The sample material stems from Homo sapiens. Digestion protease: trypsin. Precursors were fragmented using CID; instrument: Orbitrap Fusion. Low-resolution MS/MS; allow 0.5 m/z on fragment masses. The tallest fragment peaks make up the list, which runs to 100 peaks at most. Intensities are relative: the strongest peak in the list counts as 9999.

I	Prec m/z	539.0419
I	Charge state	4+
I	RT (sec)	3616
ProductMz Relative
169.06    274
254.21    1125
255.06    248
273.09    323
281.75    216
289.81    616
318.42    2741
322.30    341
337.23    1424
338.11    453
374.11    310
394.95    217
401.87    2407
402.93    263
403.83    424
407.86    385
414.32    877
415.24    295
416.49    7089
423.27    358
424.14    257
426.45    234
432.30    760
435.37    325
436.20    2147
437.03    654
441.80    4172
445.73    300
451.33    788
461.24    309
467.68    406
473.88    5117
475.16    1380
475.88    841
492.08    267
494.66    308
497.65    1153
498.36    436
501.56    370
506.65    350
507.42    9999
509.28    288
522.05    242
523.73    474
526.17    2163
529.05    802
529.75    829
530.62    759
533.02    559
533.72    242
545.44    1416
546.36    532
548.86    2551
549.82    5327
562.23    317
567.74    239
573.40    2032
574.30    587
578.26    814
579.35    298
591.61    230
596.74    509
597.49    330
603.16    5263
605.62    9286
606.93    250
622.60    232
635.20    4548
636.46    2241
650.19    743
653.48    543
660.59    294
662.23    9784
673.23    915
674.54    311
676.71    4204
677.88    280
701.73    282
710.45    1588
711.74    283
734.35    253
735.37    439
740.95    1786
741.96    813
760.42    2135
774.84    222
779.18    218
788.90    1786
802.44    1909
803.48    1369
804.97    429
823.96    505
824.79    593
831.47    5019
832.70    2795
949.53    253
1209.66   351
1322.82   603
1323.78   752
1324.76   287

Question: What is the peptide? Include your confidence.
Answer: [TMT6plex]-LAMQEFM[Oxidation]ILPVGAANFR
Assignment confidence: 0.99

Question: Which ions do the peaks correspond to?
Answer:
m/z 322.30: y2
m/z 436.20: y3
m/z 507.42: y4
m/z 254.21: y4^2
m/z 578.26: y5
m/z 635.20: y6
m/z 318.42: y6^2
m/z 734.35: y7
m/z 831.47: y8
m/z 416.49: y8^2
m/z 529.75: y10^2
m/z 603.16: y11^2
m/z 676.71: y12^2
m/z 740.95: y13^2
m/z 804.97: y14^2
m/z 414.32: b2
m/z 545.44: b3
m/z 337.23: b4^2
m/z 802.44: b5
m/z 401.87: b5^2
m/z 949.53: b6
m/z 548.86: b7^2
m/z 1209.66: b8
m/z 605.62: b8^2
m/z 1322.82: b9
m/z 662.23: b9^2
m/z 710.45: b10^2
m/z 788.90: b12^2
m/z 823.96: b13^2
m/z 415.24: b2 isotope
m/z 437.03: y3 isotope
m/z 546.36: b3 isotope
m/z 579.35: y5 isotope

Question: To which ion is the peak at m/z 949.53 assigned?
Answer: m/z 949.53, ion b6, the first 6 residues (LAMQEF), charge 1+.

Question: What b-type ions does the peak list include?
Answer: b2, b3, b4, b5, b6, b7, b8, b9, b10, b12 and b13.